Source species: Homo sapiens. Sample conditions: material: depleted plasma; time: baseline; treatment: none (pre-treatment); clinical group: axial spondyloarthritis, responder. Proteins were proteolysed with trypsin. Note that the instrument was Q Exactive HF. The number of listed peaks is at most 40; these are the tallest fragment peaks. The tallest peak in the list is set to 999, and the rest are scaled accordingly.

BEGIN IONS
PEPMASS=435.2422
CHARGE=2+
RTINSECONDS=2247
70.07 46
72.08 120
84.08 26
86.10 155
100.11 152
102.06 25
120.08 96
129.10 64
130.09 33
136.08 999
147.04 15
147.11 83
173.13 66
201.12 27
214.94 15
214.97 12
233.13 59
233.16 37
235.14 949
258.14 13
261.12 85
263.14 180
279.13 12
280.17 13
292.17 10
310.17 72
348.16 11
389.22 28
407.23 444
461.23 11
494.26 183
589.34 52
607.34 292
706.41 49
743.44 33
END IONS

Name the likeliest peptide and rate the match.
YVLSPYK (0.99)

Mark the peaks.
147.11 is y1, 310.17 is y2, 407.23 is y3, 494.26 is y4, 607.34 is y5, 706.41 is y6, 263.14 is b2, 129.10 is y1-18, 130.09 is y1-17, 292.17 is y2-18, 389.22 is y3-18, 589.34 is y5-18, 235.14 is a2, 173.13 is internal LS-28, 201.12 is internal LS, 233.13 is internal PY-28, 261.12 is internal PY, 348.16 is internal SPY, 70.07 is imm. P, 72.08 is imm. V, 84.08 is imm. K-17, 86.10 is imm. L/I, 136.08 is imm. Y

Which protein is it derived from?
Complement C5 (C5, P01031), residues 347 to 353.

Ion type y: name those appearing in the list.
y1, y2, y3, y4, y5 and y6.

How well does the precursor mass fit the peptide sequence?
The expected m/z is 435.2420, making the error +0.5 ppm.

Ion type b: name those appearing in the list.
b2.